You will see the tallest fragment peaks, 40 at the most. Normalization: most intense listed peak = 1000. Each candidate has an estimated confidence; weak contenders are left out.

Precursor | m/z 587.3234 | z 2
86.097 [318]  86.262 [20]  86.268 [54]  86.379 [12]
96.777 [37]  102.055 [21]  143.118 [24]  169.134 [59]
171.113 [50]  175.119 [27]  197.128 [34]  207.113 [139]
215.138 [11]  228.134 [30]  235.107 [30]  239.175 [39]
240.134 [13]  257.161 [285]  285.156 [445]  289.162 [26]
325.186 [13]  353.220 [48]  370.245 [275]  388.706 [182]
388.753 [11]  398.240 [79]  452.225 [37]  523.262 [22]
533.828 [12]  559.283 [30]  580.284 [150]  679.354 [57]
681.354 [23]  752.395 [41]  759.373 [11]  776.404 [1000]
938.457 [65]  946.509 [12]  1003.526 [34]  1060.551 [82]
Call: IGGGLPVGAYGGR, probability 99%
Mass error: +1.7 ppm | Explained intensity: 89% | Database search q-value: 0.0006 | Peptide ends: one end was not made by the enzyme | Order not fixed by the main ion series: none
Assignments:
86.097 [318] [Imm-L/I]  86.262 [20] [n/a]  86.268 [54] [n/a]  86.379 [12] [n/a]
96.777 [37] [n/a]  102.055 [21] [n/a]  143.118 [24] [a2]  169.134 [59] [int PV-CO]
171.113 [50] [b2]  175.119 [27] [y1]  197.128 [34] [int PV]  207.113 [139] [int AY-CO]
215.138 [11] [n/a]  228.134 [30] [b3]  235.107 [30] [int AY]  239.175 [39] [n/a]
240.134 [13] [n/a]  257.161 [285] [a4]  285.156 [445] [b4]  289.162 [26] [y3]
325.186 [13] [int GGLP]  353.220 [48] [n/a]  370.245 [275] [a5]  388.706 [182] [y8 2+]
388.753 [11] [n/a]  398.240 [79] [b5]  452.225 [37] [y4]  523.262 [22] [y5]
533.828 [12] [n/a]  559.283 [30] [n/a]  580.284 [150] [y6]  679.354 [57] [y7]
681.354 [23] [n/a]  752.395 [41] [n/a]  759.373 [11] [y8-NH3]  776.404 [1000] [y8]
938.457 [65] [n/a]  946.509 [12] [y10]  1003.526 [34] [y11]  1060.551 [82] [y12]

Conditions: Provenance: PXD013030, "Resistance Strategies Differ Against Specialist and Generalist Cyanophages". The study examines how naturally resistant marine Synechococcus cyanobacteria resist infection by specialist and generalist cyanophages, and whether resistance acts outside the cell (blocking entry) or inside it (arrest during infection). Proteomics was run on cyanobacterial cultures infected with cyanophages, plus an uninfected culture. Sample details: organism: Synechococcus; treatment: cyanophage infection. Proteolytic enzyme: trypsin. How were the spectra acquired? On Q Exactive, using HCD.